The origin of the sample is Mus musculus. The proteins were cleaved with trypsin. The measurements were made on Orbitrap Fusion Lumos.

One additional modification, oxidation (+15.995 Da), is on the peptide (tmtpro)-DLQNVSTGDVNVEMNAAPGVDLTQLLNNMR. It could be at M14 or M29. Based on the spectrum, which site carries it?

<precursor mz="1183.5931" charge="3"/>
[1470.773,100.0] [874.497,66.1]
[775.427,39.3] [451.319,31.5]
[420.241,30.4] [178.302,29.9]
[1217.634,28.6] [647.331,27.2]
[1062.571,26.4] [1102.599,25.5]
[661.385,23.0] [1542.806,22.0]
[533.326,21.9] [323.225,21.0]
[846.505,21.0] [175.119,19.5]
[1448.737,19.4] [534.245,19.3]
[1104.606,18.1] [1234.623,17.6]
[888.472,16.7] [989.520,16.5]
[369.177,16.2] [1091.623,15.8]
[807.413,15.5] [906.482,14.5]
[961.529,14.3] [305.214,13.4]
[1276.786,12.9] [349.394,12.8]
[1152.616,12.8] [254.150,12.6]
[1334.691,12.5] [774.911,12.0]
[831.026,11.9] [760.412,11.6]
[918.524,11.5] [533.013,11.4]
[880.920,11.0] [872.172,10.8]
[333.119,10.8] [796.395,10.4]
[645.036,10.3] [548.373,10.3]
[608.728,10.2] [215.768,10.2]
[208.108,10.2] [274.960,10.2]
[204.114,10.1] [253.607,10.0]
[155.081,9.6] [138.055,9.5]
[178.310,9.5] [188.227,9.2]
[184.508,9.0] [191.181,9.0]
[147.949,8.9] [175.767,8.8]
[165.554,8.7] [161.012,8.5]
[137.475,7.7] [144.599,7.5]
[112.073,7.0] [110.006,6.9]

Position of the modification: M14. Written out: (tmtpro)-DLQNVSTGDVNVEM(ox)NAAPGVDLTQLLNNMR. M14 accounts for y5 at 647.331, y10 at 1217.634 and y13 at 1470.773, which M29 cannot do.

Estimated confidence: secure
Peak identities: {"y13": 1470.77, "b5": 874.50, "b4": 775.43, "b1": 420.24, "y10": 1217.63, "y5": 647.33, "b7": 1062.57, "y9": 1102.60, "b3": 661.39, "b2": 533.33, "a5": 846.51, "y1": 175.12, "y4": 534.25, "b9": 1234.62, "y7": 888.47, "y8": 989.52, "int. PGVD": 369.18, "b6": 961.53, "intact tag": 305.21, "int. PGV": 254.15, "y6": 760.41, "int. PG": 155.08}